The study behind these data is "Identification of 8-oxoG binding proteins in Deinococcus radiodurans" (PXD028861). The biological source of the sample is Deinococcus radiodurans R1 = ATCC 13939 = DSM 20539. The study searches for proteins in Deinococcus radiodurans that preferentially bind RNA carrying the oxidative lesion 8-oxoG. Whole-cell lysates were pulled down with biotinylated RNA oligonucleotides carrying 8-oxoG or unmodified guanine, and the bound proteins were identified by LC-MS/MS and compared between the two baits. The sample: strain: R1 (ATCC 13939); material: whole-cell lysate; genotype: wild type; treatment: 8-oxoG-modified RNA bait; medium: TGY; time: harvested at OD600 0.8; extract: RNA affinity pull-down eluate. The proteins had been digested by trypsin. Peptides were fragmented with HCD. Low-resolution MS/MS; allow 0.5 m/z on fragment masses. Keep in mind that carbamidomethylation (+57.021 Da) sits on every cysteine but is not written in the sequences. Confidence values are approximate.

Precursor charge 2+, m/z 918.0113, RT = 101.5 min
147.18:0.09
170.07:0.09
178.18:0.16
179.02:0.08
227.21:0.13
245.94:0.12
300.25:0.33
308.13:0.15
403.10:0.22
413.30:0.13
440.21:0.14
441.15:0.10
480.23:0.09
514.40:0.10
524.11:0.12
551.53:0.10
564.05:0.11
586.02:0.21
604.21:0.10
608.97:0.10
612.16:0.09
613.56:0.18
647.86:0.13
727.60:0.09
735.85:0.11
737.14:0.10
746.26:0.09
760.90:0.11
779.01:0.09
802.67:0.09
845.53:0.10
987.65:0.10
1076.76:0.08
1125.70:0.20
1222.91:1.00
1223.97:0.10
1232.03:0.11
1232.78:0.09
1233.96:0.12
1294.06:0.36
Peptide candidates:
#1 ELGLEAPPLLTELPAGSK (prob. 0.90)
Molecular formula: C83H139N19O27; Calculated monoisotopic mass: 1834.0088 Da; Precursor error: -0.4 ppm; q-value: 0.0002; Protein match: Probable manganese-dependent inorganic pyrophosphatase (ppaC, Q9RRB7); Residues: 50-67
Fragment ions:
147.18:0.09 = y1
170.07:0.09 = n/a
178.18:0.16 = n/a
179.02:0.08 = n/a
227.21:0.13 = n/a
245.94:0.12 = n/a
300.25:0.33 = b3
308.13:0.15 = n/a
403.10:0.22 = n/a
413.30:0.13 = b4
440.21:0.14 = n/a
441.15:0.10 = n/a
480.23:0.09 = n/a
514.40:0.10 = a5
524.11:0.12 = n/a
551.53:0.10 = n/a
564.05:0.11 = n/a
586.02:0.21 = n/a
604.21:0.10 = n/a
608.97:0.10 = n/a
612.16:0.09 = y12^2+
613.56:0.18 = b6
647.86:0.13 = y13^2+
727.60:0.09 = n/a
735.85:0.11 = n/a
737.14:0.10 = n/a
746.26:0.09 = n/a
760.90:0.11 = n/a
779.01:0.09 = n/a
802.67:0.09 = y8
845.53:0.10 = n/a
987.65:0.10 = n/a
1076.76:0.08 = n/a
1125.70:0.20 = y11
1222.91:1.00 = y12
1223.97:0.10 = y12 iso1
1232.03:0.11 = n/a
1232.78:0.09 = n/a
1233.96:0.12 = n/a
1294.06:0.36 = y13